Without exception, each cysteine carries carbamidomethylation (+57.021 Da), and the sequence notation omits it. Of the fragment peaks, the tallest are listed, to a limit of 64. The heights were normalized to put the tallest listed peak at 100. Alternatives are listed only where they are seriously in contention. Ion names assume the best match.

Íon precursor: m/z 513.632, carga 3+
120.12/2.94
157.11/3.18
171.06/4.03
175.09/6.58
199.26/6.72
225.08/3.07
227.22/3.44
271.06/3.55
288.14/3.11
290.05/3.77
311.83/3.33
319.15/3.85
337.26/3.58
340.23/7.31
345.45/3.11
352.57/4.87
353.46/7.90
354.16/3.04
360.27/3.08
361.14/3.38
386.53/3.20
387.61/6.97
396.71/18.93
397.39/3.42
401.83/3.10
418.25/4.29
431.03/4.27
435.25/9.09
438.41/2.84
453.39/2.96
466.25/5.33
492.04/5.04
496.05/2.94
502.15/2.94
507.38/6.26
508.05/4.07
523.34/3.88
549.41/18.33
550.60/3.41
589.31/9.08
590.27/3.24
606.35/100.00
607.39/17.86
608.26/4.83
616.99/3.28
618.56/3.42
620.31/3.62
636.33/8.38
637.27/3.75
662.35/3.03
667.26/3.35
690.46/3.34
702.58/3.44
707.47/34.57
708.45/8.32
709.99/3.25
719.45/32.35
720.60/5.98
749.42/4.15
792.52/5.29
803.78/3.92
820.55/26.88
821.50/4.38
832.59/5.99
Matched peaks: 120.12 (Imm-F), 175.09 (y1), 288.14 (y2), 435.25 (y3), 466.25 (b4), 523.34 (b5), 549.41 (y4), 550.60 (y4 M+1), 589.31 (y5-NH3), 590.27 (y5-NH3 M+1), 606.35 (y5), 607.39 (y5 M+1), 636.33 (b6), 637.27 (b6 M+1), 707.47 (b7), 708.45 (b7 M+1), 719.45 (y6), 720.60 (y6 M+1), 820.55 (b8), 821.50 (b8 M+1), 832.59 (y7)
Interpretation: SQHLGLALLGNFLR [high, 99%]
Formula: C70H115N21O18
Calculated monoisotopic mass: 1537.8729 Da
Bond coverage: 10 of 13
Taxon: Methylorubrum extorquens
Precursor neutral mass: 1537.874 Da

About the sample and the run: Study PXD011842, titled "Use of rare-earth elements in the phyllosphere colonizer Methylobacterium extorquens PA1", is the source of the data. Organism: Methylorubrum extorquens PA1. The sample: strain: PA1; material: bacterial cells; setting: in planta (Arabidopsis thaliana phyllosphere). The protease used was trypsin. MS/MS on Orbitrap Fusion, fragmentation by HCD. Low-resolution MS/MS; allow 0.5 m/z on fragment masses.